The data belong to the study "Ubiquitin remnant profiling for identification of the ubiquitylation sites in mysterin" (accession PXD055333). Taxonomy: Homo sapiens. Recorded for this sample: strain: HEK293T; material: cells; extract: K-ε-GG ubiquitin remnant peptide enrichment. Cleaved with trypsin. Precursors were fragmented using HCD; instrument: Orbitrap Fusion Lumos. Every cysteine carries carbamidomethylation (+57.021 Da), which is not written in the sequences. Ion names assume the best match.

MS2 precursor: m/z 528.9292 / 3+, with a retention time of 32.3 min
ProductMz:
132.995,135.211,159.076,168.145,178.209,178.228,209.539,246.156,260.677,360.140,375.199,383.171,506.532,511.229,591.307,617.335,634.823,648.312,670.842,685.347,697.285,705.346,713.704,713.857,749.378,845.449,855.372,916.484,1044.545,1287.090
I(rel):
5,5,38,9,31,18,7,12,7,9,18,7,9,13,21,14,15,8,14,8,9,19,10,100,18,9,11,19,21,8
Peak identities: 159.076: b2, 246.156: y2, 375.199: y3, 383.171: int(SASH), 591.307: y9^2+, 617.335: y4, 634.823: y10^2+, 705.346: y12-NH3^2+, 713.857: y12^2+, 749.378: y13^2+, 845.449: y6, 916.484: y7, 1044.545: y8
What it could be:
1. SASASHQADIK[GG]EAR 0.99
Chemical formula: C63H105N23O25 | Theoretical neutral mass: 1583.7652 Da | Precursor mass error: +0.4 ppm | Explained intensity: 63% | Cleavages seen: 10 of 13 | Source protein: Delta(14)-sterol reductase LBR (LBR, Q14739) | Organism: Homo sapiens